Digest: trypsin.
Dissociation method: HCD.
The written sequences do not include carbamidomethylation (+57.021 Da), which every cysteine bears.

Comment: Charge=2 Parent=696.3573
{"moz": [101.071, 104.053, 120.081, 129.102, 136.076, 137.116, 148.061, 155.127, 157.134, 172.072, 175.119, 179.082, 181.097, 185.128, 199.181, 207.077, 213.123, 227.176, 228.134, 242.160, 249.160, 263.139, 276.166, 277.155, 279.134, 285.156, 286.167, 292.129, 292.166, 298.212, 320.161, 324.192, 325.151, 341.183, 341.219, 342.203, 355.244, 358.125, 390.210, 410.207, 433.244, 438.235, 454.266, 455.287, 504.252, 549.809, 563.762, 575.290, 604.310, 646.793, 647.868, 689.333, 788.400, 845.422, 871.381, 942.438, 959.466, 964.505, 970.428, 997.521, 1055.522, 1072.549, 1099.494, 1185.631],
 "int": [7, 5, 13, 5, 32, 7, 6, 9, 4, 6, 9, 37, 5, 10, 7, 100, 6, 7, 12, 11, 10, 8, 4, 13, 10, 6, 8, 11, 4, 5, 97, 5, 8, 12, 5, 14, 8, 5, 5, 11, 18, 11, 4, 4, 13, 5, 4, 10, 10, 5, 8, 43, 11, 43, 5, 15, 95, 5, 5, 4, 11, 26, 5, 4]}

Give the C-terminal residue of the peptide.
R = arginine.

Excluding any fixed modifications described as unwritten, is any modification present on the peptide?
Yes: carbamylation on the N-terminus.

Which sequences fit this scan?
[Carbamyl]-YLINGVNANNTR (high, 99%)

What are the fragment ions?
Imm-Y at 136.076, internal-NG at 172.072, y_1 at 175.119, a_1 at 179.082, internal-LI-28 at 199.181, b_1 at 207.077, internal-LI at 227.176, internal-IN at 228.134, y_2 at 276.166, internal-ING at 285.156, a_2 at 292.166, b_2 at 320.161, internal-LIN at 341.219, y_3 at 390.210, b_3 at 433.244, y_4 at 504.252, y_5 at 575.290, b_5 at 604.310, y_6 at 689.333, y_7 at 788.400, y_8 at 845.422, y_9-17 at 942.438, y_9 at 959.466, y_10-17 at 1055.522, y_10 at 1072.549, y_11 at 1185.631

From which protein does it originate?
Structural maintenance of chromosomes protein 2 (SMC2, O95347), residues 115 to 126.

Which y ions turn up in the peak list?
y1, y2, y3, y4, y5, y6, y7, y8, y9, y10 and y11.

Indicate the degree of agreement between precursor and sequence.
Error in ppm: +3.4 (calculated m/z 696.3549).